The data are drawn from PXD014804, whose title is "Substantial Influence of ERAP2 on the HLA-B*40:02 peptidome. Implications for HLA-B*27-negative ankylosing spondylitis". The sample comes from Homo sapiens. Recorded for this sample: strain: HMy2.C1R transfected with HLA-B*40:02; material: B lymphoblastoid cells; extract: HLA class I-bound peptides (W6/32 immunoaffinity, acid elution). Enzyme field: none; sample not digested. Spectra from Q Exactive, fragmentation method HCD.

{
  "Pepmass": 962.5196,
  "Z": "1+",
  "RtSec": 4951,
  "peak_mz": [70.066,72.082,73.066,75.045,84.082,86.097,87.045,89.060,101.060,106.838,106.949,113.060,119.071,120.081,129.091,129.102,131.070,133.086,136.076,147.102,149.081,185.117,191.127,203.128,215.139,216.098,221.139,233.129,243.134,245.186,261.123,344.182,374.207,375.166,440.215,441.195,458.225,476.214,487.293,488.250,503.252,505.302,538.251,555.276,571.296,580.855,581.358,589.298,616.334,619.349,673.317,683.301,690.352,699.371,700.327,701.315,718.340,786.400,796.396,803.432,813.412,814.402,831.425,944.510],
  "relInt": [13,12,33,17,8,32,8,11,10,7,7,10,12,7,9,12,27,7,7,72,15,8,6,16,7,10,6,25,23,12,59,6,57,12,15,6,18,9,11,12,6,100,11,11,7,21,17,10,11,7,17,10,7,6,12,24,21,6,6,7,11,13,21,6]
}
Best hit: LETNPYLL
Assignment confidence: 99%
Modified residues: none; Matched intensity: 47%; Bonds covered: 6 of 7; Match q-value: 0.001; Protein match: Putative lipid scramblase CLPTM1 (CLPTM1, O96005); Protein positions: 350-357; Species: Homo sapiens; Precursor neutral mass: 961.512 Da; Residues the ladder does not order: L1-E2
Fragment assignments: [(70.066, "imm. P"), (86.097, "imm. L/I"), (136.076, "imm. Y"), (215.139, "a2"), (243.134, "b2"), (245.186, "y2"), (344.182, "b3"), (374.207, "int(PYL)"), (375.166, "int(NPY)"), (440.215, "b4-H2O"), (441.195, "b4-NH3"), (458.225, "b4"), (476.214, "int(TNPY)"), (487.293, "y4-H2O"), (488.250, "int(NPYL)"), (505.302, "y4"), (538.251, "b5-NH3"), (555.276, "b5"), (619.349, "y5"), (700.327, "b6-H2O"), (701.315, "b6-NH3"), (718.340, "b6"), (803.432, "a7"), (813.412, "b7-H2O"), (814.402, "b7-NH3"), (831.425, "b7"), (944.510, "precursor-H2O")]